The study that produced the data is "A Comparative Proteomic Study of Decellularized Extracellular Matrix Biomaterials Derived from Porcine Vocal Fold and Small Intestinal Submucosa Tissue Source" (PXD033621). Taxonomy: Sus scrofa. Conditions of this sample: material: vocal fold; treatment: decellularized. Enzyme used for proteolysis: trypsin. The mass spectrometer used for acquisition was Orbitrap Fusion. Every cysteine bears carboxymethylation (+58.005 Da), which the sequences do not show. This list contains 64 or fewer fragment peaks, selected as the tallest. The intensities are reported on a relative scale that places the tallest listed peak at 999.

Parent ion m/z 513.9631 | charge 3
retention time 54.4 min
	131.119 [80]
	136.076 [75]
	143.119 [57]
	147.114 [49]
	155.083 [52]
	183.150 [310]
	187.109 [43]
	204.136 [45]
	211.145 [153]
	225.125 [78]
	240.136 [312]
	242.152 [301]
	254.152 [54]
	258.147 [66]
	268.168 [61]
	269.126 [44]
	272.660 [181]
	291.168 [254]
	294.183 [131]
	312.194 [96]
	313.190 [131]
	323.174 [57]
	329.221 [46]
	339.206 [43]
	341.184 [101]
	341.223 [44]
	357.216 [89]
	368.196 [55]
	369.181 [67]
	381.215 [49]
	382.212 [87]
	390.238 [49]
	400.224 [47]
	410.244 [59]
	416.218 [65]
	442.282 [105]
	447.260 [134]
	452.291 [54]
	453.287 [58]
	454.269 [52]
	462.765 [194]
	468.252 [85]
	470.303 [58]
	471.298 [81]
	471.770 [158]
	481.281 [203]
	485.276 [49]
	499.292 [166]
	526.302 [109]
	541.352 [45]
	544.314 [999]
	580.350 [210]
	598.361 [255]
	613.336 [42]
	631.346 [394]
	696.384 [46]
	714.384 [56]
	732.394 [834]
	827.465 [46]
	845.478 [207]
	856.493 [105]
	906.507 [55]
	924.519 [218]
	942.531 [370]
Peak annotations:
y1+ 147.114
y2+ 204.136
y3+ 291.168
y4+ 390.238
y5+ 447.260
y6+ 544.314
y6++ 272.660
y7+ 631.346
y8+ 732.394
y9+ 845.478
y10+ 942.531
y10++ 471.770
b2+ 242.152
b3+ 313.190
b4+ 400.224
b5+ 499.292
b6+ 598.361
y2-NH3+ 187.109
y6-H2O+ 526.302
y7-H2O+ 613.336
y8-H2O+ 714.384
y9-H2O+ 827.465
y10-H2O+ 924.519
y10-H2O++ 462.765
b2-NH3+ 225.125
b4-H2O+ 382.212
b5-H2O+ 481.281
b6-H2O+ 580.350
a5+ 471.298
internal-PG 155.083
internal-PL-CO 183.150
internal-PL 211.145
internal-ASV-H2O 240.136
internal-PGV 254.152
internal-ASV 258.147
internal-PLT-H2O 294.183
internal-PLT 312.194
internal-SPGV 341.184
internal-ASVV 357.216
Call: LQASVVPLTSPGVSGK - 99%
Mods: none | Formula: C68H118N18O22 | Theoretical neutral mass: 1538.8668 Da | Error: +0.4 ppm | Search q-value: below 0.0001 | Stretches of unproven order: L1-Q2